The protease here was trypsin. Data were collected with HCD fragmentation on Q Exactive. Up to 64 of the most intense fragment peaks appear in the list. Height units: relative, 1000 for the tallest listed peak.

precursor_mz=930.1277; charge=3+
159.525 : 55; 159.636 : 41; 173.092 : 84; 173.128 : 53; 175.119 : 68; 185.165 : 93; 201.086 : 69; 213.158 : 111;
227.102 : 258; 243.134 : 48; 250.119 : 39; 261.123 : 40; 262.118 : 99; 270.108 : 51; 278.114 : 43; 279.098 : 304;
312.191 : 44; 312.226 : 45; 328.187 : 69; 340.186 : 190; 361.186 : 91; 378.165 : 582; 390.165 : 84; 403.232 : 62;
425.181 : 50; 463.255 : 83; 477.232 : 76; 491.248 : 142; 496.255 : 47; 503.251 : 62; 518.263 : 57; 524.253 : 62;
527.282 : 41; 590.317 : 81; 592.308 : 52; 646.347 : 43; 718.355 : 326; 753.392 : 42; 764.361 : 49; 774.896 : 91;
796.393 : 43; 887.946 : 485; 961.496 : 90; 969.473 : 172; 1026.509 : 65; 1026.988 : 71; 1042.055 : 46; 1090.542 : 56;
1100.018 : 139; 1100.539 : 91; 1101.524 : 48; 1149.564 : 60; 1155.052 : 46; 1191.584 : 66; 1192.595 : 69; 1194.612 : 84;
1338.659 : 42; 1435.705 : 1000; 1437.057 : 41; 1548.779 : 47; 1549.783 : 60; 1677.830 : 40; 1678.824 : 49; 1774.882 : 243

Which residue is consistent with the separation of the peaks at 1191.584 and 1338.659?
The distance between the peaks is 147.075, which fits the residue mass of phenylalanine (F), 147.068.

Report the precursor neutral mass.
2787.361 Da, from (m/z − 1.00728) × 3.

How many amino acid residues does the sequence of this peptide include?
The peptide is 23 residues long.

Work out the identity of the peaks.
175.119 -> y1; 403.232 -> y3; 518.263 -> y4; 646.347 -> y5; 961.496 -> y8; 1090.542 -> y9; 1191.584 -> y10; 1338.659 -> y11; 1435.705 -> y12; 718.355 -> y12^2; 1548.779 -> y13; 774.896 -> y13^2; 1677.830 -> y14; 1774.882 -> y15; 887.946 -> y15^2; 969.473 -> y16^2; 1026.509 -> y17^2; 1100.018 -> y18^2; 1149.564 -> y19^2; 279.098 -> b2; 378.165 -> b3; 491.248 -> b4; 590.317 -> b5; 463.255 -> a4; 185.165 -> int(VI-CO); 213.158 -> int(VI); 227.102 -> int(PE); 243.134 -> int(EI); 250.119 -> int(NY-CO); 261.123 -> int(YP); 262.118 -> int(FN); 278.114 -> int(NY); 312.226 -> int(VIV); 328.187 -> int(DVI); 340.186 -> int(PEI); 361.186 -> int(VFN); 390.165 -> int(YPE); 425.181 -> int(FNY); 503.251 -> int(YPEI); 524.253 -> int(VFNY); 1192.595 -> y10 isotope; 1549.783 -> y13 isotope; 1678.824 -> y14 isotope

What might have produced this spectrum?
YDVIVFNYPEIPFTESEVKDVER, very high, 99%

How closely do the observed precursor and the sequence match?
-1.1 ppm, based on a calculated m/z of 930.1287.